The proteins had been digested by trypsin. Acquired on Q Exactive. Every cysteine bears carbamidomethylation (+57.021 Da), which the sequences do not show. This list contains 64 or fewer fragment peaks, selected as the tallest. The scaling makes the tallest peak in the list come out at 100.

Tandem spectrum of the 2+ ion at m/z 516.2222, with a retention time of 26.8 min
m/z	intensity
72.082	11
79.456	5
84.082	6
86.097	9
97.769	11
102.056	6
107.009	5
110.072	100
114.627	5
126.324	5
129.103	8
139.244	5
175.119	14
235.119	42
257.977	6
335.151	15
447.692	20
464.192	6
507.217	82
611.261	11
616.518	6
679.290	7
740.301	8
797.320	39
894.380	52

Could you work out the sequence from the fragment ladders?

The precursor's neutral mass is 1030.430 Da, given m/z 516.2222 and charge 2+.

y ladder, read from the C-terminal end, beginning with water plus a proton (19.018):
y1 175.119: +156.101 = R
y2 335.151: +160.032 = C(+57.02)
y3 464.192: +129.041 = E
y4 611.261: +147.069 = F
y5 740.301: +129.040 = E
y6 797.320: +57.019 = G
y7 894.380: +97.060 = P
Remaining mass between the last y ion and MH+: 137.06 = H

Spectrum assigned to HPGEFECR (calc. 1030.429 Da).

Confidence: very strong
Peak identities: 102.056: immonium E, 110.072: immonium H, 175.119: y1, 235.119: b2, 335.151: y2, 447.692: y7++, 464.192: y3, 507.217: p-H2O++, 611.261: y4, 679.290: b6-H2O, 740.301: y5, 797.320: y6, 894.380: y7